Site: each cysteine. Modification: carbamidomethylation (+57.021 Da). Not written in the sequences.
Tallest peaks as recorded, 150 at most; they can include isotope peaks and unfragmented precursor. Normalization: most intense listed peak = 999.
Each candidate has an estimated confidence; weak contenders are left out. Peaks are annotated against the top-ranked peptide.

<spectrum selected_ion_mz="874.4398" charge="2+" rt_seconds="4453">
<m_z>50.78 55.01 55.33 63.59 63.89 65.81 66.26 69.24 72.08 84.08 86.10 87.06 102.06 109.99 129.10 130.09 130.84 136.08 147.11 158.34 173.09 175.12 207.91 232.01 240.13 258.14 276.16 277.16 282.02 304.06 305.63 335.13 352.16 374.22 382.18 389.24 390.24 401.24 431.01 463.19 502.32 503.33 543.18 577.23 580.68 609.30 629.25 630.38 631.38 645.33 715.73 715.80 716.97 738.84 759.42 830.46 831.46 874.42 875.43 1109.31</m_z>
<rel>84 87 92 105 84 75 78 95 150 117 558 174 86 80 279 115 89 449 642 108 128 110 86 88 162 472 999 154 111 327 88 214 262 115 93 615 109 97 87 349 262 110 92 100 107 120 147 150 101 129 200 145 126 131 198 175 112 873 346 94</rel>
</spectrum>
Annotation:
84.08,immonium K-NH3
86.10,immonium L/I
87.06,immonium N
102.06,immonium E
129.10,y1-H2O
130.09,y1-NH3
136.08,immonium Y
147.11,y1
258.14,y2-H2O
276.16,y2
277.16,y2 isotope
335.13,b3
389.24,y3
390.24,y3 isotope
463.19,b4
502.32,y4
503.33,y4 isotope
577.23,b5
630.38,y5
631.38,y5 isotope
759.42,y6
830.46,y7
831.46,y7 isotope
Best match: YGNQNNNIAEQLIEK [90%]
Modified residues: none | Elemental formula: C74H118N22O27 | Precursor mass error: +6.5 ppm | Matched intensity: 55% | Bond coverage: 10 of 14 | Source protein: Staphylococcal nuclease domain-containing protein 1 (CNAG_03742, J9VFU9) | Protein's organism: Cryptococcus neoformans | Observed mass: 1746.865 Da | Order not fixed by the main ion series: Y1-N3, N6-I8

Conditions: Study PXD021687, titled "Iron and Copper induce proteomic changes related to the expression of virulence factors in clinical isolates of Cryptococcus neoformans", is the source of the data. Species: Cryptococcus neoformans VNI. Sample conditions: strain: clinical isolate 2807 (VNI); material: cytoplasmic protein extract of yeast cells; medium: minimal medium. Proteins were subjected to digestion with trypsin. The instrument was Q Exactive HF.